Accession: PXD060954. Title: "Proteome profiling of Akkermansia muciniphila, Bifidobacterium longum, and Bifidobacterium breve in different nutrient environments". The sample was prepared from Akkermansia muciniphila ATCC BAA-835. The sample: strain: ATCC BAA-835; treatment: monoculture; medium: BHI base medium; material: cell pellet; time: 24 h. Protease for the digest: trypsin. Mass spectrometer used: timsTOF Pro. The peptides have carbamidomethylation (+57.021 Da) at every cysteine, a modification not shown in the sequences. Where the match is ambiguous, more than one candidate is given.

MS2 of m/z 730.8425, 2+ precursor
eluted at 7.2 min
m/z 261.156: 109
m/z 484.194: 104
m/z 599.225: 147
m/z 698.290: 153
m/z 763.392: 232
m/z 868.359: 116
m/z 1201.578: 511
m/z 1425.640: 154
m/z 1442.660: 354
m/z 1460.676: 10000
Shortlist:
* MQSHDVTSSNINK (strong, 90%)
Modifications: none
Formula: C58H97N19O23S
Mass error: -1.4 ppm
Explained intensity: 96%
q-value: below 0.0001
Source protein: site-specific DNA-methyltransferase (adenine-specific) (Amuc_1521, B2ULF5)
Location: 6-18
Measured neutral mass: 1459.670 Da
Order not fixed by the main ion series: M1-Q2, S3-H4, T7-I11, N12-K13
Interpreted peaks:
y2	261.156
b4	484.194
b5	599.225
b6	698.290
y7	763.392
b8-H2O	868.359
y11	1201.578
parent	1460.676